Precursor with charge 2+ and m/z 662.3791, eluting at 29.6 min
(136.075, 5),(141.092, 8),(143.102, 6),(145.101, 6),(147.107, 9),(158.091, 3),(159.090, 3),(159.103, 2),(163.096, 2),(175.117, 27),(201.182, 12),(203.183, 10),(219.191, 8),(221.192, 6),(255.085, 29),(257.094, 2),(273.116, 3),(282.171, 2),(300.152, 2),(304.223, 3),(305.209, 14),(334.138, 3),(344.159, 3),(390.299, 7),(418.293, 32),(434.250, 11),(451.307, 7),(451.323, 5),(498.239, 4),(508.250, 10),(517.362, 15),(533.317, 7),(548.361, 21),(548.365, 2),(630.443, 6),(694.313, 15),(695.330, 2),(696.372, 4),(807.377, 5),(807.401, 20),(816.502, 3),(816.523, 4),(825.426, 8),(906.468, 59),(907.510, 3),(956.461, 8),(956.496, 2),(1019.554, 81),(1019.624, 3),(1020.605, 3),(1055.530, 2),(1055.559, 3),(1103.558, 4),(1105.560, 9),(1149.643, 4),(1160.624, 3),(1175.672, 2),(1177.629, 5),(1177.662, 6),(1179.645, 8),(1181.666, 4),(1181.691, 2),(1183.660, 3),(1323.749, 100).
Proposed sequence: [+304.2054]-IVIGEFADR
Certainty: 0.99
Modifications: an iTRAQ 8-plex tag on the N-terminus
Formula: C53[13C]7H98N15[15N]O17
Error: -4.9 ppm
Bonds covered: 5 of 8
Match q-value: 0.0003
Species: Thermococcus eurythermalis
Precursor neutral mass: 1322.744 Da
Order taken from the database: G4-E5, F6-D8
Labelled peaks:
y1 175.117
y4 508.250
y6 694.313
y7 807.401
y8 906.468
b1 418.293
b2 517.362
b3 630.443
b5 816.523
b8 1149.643
y1-NH3 158.091
y2-NH3 273.116
y3-NH3 344.159
a1 390.299
precursor 1323.749
internal IGE 300.152
internal GEF 334.138
whole tag 305.209

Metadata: The sample was sourced from Thermococcus eurythermalis. Cells lysed in urea/thiourea/CHAPS, reduced, alkylated, acetone precipitated, trypsin digested, 8-plex iTRAQ labelled, pooled, SCX fractionated into 20 fractions; nano-LC C18 35 min gradient, TripleTOF 5600 IDA. Conditions of this sample: strain: A501; material: cells; medium: Thermococcales rich medium; genome: CP008887-CP008888. The proteins were cleaved with trypsin. The instrument used was TripleTOF 5600.